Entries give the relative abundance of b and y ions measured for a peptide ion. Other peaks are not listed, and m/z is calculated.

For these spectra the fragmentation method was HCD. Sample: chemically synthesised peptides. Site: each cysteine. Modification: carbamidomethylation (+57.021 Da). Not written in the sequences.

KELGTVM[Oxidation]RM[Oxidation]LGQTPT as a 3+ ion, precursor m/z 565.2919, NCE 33
120.07 / 2 y1; 217.12 / 100 y2; 258.14 / 3 b2; 318.17 / 6 y3; 371.23 / 3 b3;
466.26 / 2 b8^2+; 529.30 / 2 b5; 533.75 / 1 y9^2+; 539.77 / 2 b9^2+; 596.31 / 4 b10^2+;
616.33 / 2 y6; 624.83 / 6 b11^2+; 628.37 / 1 b6; 688.85 / 10 b12^2+; 739.38 / 8 b13^2+;
775.40 / 1 b7; 931.50 / 1 b8; 1248.64 / 1 b11

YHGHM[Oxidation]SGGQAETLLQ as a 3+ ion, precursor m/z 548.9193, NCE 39
147.08 / 100 y1; 248.11 / 1 b4^2+; 260.16 / 23 y2; 301.13 / 25 b2; 321.63 / 1 b5^2+;
358.15 / 3 b3; 365.14 / 2 b6^2+; 393.65 / 3 b7^2+; 422.16 / 6 b8^2+; 486.19 / 52 b9^2+;
495.21 / 6 b4; 521.71 / 30 b10^2+; 586.23 / 11 b11^2+; 636.76 / 2 b12^2+; 642.25 / 4 b5;
729.28 / 1 b6; 786.30 / 2 b7; 843.32 / 5 b8; 971.38 / 8 b9; 1042.42 / 3 b10;
1171.46 / 1 b11; 1272.51 / 1 b12

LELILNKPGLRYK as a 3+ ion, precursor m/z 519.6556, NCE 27
147.11 / 6 y1; 243.13 / 64 b2; 310.18 / 2 y2; 356.22 / 18 b3; 367.22 / 5 y6^2+;
431.27 / 1 y7^2+; 469.30 / 4 b4; 488.29 / 10 y8^2+; 544.83 / 39 y9^2+; 546.34 / 1 b10^2+;
582.39 / 1 b5; 601.37 / 38 y10^2+; 636.38 / 1 y5; 657.92 / 100 y11^2+; 722.44 / 23 y12^2+;
733.44 / 14 y6; 1088.66 / 1 y9

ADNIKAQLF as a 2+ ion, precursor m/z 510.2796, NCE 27
166.09 / 100 y1; 187.07 / 22 b2; 279.17 / 39 y2; 301.11 / 26 b3; 371.20 / 11 b7^2+;
407.23 / 2 y3; 414.20 / 12 b4; 427.74 / 5 b8^2+; 478.27 / 3 y4; 542.29 / 3 b5;
606.36 / 47 y5; 613.33 / 10 b6; 719.45 / 17 y6; 741.39 / 73 b7; 833.49 / 25 y7;
854.47 / 43 b8; 948.51 / 5 y8